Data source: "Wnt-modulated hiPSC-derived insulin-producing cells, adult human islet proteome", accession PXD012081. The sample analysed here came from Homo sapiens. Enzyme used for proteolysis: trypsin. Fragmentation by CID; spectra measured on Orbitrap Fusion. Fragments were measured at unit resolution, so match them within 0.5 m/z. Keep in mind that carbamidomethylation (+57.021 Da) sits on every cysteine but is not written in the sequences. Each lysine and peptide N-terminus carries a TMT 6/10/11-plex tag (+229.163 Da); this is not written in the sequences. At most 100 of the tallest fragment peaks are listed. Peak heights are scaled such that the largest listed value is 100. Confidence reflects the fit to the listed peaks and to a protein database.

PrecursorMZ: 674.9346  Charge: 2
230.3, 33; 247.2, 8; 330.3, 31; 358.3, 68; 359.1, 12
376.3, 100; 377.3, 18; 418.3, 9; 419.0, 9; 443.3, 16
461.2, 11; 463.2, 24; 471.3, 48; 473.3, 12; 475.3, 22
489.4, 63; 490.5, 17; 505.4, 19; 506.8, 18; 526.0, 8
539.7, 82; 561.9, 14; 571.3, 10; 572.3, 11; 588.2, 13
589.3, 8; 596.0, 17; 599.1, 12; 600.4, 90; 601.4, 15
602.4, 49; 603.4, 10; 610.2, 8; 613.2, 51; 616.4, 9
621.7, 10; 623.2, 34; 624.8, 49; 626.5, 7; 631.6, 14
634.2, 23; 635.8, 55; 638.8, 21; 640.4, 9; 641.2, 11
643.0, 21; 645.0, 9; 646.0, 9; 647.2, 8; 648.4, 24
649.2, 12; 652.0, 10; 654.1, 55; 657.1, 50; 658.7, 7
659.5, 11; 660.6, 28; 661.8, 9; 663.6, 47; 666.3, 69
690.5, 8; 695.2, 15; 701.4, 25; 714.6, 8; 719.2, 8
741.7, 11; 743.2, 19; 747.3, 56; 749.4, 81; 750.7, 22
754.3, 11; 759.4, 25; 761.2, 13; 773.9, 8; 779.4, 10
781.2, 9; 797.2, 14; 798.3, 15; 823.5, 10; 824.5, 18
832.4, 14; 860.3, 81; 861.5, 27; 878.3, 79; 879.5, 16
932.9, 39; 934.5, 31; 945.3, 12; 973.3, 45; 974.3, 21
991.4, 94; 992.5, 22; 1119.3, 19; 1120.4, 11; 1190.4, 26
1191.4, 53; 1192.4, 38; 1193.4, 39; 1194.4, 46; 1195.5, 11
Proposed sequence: QIEFIIK
ID confidence: confident, 99%
Other contenders: nothing close
Theoretical neutral mass: 1347.8532 Da | Explained intensity: 41% | Backbone bonds with an ion: 6 of 6 | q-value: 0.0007 | Species: Homo sapiens | Stretches of unproven order: none
Peak annotations: 376.3: y1 | 991.4: y6 | 600.4: b3 | 860.3: b5 | 749.4: y4 | 878.3: y5 | 666.3: precursor-H2O++ | 358.3: b1 | 489.4: y2 | 747.3: b4 | 602.4: y3 | 471.3: b2 | 330.3: a1 | 861.5: b5 13C | 992.5: y6 13C | 377.3: y1 13C | 490.5: y2 13C | 443.3: a2 | 879.5: y5 13C | 601.4: b3 13C | 359.1: b1 13C | 572.3: a3 | 603.4: y3 13C | 719.2: a4